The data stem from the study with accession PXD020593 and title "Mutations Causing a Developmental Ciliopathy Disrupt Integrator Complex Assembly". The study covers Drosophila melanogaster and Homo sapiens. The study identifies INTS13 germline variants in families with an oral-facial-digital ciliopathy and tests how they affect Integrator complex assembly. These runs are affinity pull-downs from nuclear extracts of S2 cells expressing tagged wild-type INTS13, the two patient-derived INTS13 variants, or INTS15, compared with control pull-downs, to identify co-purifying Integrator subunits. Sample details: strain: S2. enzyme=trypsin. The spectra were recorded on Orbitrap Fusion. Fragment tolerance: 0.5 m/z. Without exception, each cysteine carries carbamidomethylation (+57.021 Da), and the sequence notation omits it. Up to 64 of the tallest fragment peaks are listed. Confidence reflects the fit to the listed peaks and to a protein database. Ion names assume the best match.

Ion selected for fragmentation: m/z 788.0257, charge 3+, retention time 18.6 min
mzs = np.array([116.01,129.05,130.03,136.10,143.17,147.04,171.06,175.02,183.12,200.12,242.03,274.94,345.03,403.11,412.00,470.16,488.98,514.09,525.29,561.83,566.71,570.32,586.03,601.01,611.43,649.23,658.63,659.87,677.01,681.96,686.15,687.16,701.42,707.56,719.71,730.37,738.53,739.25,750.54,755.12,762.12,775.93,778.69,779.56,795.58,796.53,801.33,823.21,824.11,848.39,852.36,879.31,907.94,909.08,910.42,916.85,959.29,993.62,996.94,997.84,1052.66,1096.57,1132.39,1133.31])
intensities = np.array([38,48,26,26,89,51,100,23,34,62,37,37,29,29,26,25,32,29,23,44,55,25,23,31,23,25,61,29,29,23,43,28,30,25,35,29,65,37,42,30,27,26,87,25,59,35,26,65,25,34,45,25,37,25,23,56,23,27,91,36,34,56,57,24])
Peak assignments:
mz,ion
147.04,y1+ +K
470.16,y3+ +CY
686.15,y5+ +TD
823.21,y6+ +H
412.00,y6++
1132.39,y9+ +PLV
566.71,y9++
658.63,y11++ +PS
738.53,y12++ +C
795.58,y13++ +N
852.36,y14++ +I
916.85,y15++ +E
996.94,y16++ +C
707.56,y17+++ +Q
1096.57,y18++ +A
171.06,b2+ +AV
242.03,b3+ +A
129.05,y1-H2O+
136.10,immonium Y
824.11,y6+ iso1
1133.31,y9+ iso1
Best match: AVAQCEINCPSPLVHTDCYK - 99%
Modifications: only the fixed ones
Chemical formula: C99H156N28O33S3
Calculated monoisotopic mass: 2361.0552 Da
Error: +0.0 ppm
Bond coverage: 13 of 19
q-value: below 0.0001
Source protein: Hemolectin (Hml, Q9U5D0)
Location: 2966-2985
Taxon: Drosophila melanogaster